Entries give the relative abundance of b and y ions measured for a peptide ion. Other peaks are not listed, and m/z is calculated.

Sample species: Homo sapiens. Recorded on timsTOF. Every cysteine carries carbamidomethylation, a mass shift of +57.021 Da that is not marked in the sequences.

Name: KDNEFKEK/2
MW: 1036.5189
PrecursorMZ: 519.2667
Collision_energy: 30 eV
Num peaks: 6
404.250 85 y3
487.215 59 b4
551.319 44 y4
680.361 41 y5
762.378 44 b6
909.431 100 y7

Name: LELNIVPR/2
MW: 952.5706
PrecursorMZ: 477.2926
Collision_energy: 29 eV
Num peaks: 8
272.172 77 y2
371.240 68 y3
484.324 54 y4
583.345 58 b5
598.367 100 y5
682.413 57 b6
711.451 85 y6
840.494 55 y7

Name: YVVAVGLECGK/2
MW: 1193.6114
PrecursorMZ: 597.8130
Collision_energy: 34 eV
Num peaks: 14
263.139 29 b2
362.207 41 b3
364.165 21 y3
433.245 40 b4
493.208 38 y4
532.313 25 b5
606.292 11 y5
663.313 50 y6
762.381 100 y7
831.461 10 b8
833.419 35 y8
932.487 38 y9
1031.555 9 y10
1048.513 24 b10

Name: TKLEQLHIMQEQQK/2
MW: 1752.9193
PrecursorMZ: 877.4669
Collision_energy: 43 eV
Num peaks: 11
343.234 47 b3
472.277 37 b4
600.335 24 b5
660.331 100 y5
713.419 42 b6
791.372 54 y6
850.478 63 b7
904.456 97 y7
1041.515 10 y8
1094.603 60 b9
1351.704 46 b11